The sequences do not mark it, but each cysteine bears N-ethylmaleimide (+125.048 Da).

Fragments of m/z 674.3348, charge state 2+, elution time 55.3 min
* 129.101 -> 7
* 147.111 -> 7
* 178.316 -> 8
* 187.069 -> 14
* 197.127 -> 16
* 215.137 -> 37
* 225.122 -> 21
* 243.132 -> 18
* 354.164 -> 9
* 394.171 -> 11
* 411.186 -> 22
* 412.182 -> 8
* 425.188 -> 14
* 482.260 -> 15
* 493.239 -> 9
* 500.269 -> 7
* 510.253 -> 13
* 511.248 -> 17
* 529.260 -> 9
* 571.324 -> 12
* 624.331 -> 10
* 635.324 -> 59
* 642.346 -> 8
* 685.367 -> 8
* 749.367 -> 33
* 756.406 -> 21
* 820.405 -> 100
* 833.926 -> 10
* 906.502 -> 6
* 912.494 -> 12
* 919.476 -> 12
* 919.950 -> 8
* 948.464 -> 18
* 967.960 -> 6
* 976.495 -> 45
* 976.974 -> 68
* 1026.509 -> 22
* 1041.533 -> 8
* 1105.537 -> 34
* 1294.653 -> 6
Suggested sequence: ELEGVANPIMM(ox)K
Confidence in the match: 55%
Other candidates: ELEGVANPIM(ox)MK [45%]
Protein: Heat shock protein 70 family (AAT19DRAFT_9983, A0A2T0A1H5) | Position in protein: 596-607
Fragment matches (top candidate): 129.101 is y1-H2O | 147.111 is y1 | 187.069 is internal EG | 215.137 is a2 | 225.122 is b2-H2O | 243.132 is b2 | 354.164 is b3-H2O | 411.186 is b4-H2O | 425.188 is y3 | 510.253 is b5-H2O | 571.324 is y5-CH4SO | 635.324 is y5 | 685.367 is y6-CH4SO | 749.367 is y6 | 756.406 is y7-CH4SO | 820.405 is y7 | 912.494 is y9-CH4SO | 919.476 is y8 | 976.495 is y9 | 1041.533 is y10-CH4SO | 1105.537 is y10

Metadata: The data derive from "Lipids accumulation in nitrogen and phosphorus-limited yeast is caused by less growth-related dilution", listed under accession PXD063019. Species listed for the study: Yarrowia lipolytica and Rhodotorula toruloides. Experimental condition: strain: IFO0880; material: cells; method: label-free data-dependent acquisition, Orbitrap Fusion Lumos. The proteins had been digested by trypsin. Peptide fragmentation: HCD.